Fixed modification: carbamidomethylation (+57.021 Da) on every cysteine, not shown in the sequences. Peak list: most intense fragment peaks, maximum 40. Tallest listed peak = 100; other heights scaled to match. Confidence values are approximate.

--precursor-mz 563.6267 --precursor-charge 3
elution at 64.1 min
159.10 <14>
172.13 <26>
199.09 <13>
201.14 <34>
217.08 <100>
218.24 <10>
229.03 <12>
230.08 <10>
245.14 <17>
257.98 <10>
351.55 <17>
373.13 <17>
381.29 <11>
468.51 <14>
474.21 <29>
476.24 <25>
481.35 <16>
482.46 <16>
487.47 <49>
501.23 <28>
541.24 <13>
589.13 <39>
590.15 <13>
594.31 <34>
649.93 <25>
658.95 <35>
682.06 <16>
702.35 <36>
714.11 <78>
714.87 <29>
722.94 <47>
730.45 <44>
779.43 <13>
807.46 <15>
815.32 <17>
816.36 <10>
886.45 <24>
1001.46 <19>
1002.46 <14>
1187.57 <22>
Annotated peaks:
474.21  y4
702.35  y6 +ID
351.55  y6++
815.32  y7 +L
886.45  y8 +A
1001.46  y9 +D
501.23  y9++
1187.57  y11 +SV
594.31  y11++
658.95  y12++ +E
722.94  y13++ +Q
482.46  y13+++
779.43  y14++ +L
245.14  b2 +ML
373.13  b3 +Q
649.93  y12-H2O++
217.08  a2
589.13  b5 or y5
816.36  y7 isotope
1002.46  y9 isotope
Best candidate: MLQESVDALIDNGRK
P(correct): 0.99
Modifications: none | Theoretical neutral mass: 1687.8563 Da | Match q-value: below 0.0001 | Measured neutral mass: 1687.858 Da | Residues the ladder does not order: S5-V6, I10-D11, N12-K15

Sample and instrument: Origin (species): Filifactor alocis. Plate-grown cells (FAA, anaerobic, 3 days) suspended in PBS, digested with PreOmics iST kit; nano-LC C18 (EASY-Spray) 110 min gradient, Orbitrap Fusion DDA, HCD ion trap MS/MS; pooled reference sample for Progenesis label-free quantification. Experimental condition: material: cells; medium: fastidious anaerobe agar; time: 3 days; extract: tryptic digest (PreOmics iST). Digestion protease: trypsin. Acquisition: HCD on Orbitrap Fusion. Expect fragment mass errors of up to 0.5 m/z.